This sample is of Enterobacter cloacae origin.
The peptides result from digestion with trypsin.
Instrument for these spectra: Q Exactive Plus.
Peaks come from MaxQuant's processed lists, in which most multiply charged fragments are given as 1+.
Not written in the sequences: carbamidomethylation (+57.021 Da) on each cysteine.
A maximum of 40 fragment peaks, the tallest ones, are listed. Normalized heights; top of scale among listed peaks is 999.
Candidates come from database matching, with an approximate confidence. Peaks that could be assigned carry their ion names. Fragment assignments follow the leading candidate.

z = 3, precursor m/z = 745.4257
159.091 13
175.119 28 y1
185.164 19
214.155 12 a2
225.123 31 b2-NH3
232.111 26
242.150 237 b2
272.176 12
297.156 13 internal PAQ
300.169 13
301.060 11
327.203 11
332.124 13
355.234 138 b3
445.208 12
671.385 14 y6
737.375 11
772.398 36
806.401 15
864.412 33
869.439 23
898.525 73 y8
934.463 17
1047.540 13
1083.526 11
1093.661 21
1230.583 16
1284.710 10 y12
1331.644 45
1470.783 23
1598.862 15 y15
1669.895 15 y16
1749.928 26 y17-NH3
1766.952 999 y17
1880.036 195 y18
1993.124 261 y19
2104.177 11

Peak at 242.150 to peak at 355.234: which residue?
The distance between the peaks is 113.084, which fits the residue mass of leucine or isoleucine (L/I), 113.084.

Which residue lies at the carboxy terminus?
That is arginine (R).

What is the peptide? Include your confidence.
LQIIPAQSVIASDARPSQAIR
Estimated probability: 99%
Runners-up: none in contention

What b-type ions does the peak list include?
b2 and b3.